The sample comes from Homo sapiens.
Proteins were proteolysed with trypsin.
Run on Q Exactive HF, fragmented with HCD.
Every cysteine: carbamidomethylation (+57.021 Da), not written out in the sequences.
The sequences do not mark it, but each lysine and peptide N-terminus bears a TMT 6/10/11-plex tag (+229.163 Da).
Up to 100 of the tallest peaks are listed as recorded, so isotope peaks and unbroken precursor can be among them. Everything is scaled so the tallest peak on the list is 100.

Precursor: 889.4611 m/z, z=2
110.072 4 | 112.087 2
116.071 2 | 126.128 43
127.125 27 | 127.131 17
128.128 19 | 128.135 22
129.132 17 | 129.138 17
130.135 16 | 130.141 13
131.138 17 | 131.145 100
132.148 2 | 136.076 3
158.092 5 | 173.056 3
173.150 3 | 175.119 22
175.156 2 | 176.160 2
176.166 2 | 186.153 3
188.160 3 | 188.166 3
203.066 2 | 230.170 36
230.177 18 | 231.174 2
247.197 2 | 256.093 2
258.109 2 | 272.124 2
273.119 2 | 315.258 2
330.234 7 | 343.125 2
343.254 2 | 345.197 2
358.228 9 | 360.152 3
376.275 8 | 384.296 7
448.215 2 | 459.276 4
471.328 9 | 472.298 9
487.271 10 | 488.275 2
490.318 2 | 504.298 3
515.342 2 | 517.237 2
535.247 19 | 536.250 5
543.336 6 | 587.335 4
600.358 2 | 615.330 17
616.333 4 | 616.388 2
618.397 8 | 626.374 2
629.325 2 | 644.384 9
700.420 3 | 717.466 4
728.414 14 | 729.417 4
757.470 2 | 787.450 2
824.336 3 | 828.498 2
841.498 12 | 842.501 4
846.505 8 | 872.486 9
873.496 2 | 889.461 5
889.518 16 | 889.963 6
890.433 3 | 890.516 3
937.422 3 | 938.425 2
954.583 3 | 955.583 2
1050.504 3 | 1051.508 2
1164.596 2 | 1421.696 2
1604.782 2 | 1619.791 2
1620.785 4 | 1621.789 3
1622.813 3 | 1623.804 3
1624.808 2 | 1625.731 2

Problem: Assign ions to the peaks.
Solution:
175.119 y1 +R
448.215 y4 +ASD
535.247 y5 +S
824.336 y8 +SSD
937.422 y9 +L
1050.504 y10 +L
358.228 b1 +Q
487.271 b2 +E
615.330 b3 +Q
728.414 b4 +L
841.498 b5 +L
954.583 b6 +L
158.092 y1-NH3
273.119 y2-NH3
360.152 y3-NH3
517.237 y5-H2O
330.234 a1
459.276 a2
587.335 a3
700.420 a4
889.461 prec^2
112.087 immonium R-NH3
230.170 whole tag
126.128 tag reporter
127.125 tag reporter
127.131 tag reporter
128.128 tag reporter
128.135 tag reporter
129.132 tag reporter
129.138 tag reporter
130.135 tag reporter
130.141 tag reporter
131.138 tag reporter
131.145 tag reporter
132.148 tag reporter 13C
231.174 whole tag 13C
488.275 b2 13C
536.250 y5 13C
616.333 b3 13C
729.417 b4 13C
842.501 b5 13C
889.963 prec^2 13C
938.425 y9 13C
955.583 b6 13C
1051.508 y10 13C

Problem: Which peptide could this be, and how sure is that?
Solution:
  QEQLLLSSDSASDR	99%